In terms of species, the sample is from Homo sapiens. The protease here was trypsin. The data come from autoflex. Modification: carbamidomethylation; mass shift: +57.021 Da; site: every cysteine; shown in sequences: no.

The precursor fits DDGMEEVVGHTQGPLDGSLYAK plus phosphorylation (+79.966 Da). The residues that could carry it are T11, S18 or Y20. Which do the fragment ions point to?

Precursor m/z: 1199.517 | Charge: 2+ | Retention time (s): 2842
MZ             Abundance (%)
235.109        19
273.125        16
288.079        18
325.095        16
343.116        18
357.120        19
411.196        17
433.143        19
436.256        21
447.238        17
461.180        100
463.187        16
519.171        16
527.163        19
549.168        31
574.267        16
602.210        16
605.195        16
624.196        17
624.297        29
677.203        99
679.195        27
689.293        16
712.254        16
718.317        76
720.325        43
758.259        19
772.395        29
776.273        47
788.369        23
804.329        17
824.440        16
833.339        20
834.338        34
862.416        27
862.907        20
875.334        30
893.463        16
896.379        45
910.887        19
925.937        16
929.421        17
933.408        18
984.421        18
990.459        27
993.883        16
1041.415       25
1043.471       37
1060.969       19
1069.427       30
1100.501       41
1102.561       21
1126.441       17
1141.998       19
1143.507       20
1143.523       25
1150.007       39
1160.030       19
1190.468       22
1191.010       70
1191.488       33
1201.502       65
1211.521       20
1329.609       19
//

Modified at Y20: DDGMEEVVGHTQGPLDGSLY[Phospho]AK. The ion evidence from y(3) at 461.180 and y(4) at 574.267 matches a modified Y20 and not a modification on S18. Checked against y(3) at 461.180, y(6) at 718.317 and y(10) at 1100.501: Y20 fits, no fit for T11.

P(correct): 0.99
Assignments: 288.08 (b(3)); 357.12 (internal LY[Phospho]); 461.18 (y(3)); 574.27 (y(4)); 677.20 (b(6)); 718.32 (y(6)); 758.26 (b(7)-H2O); 776.27 (b(7)); 833.34 (y(7)); 875.33 (b(8)); 925.94 (y(17)++); 990.46 (y(18)++); 1043.47 (y(9)); 1069.43 (b(10)); 1100.50 (y(10)); 1142.00 (y(21)++); 1191.01 (precursor-NH3++); 1211.52 (y(11)-NH3); 1329.61 (y(12))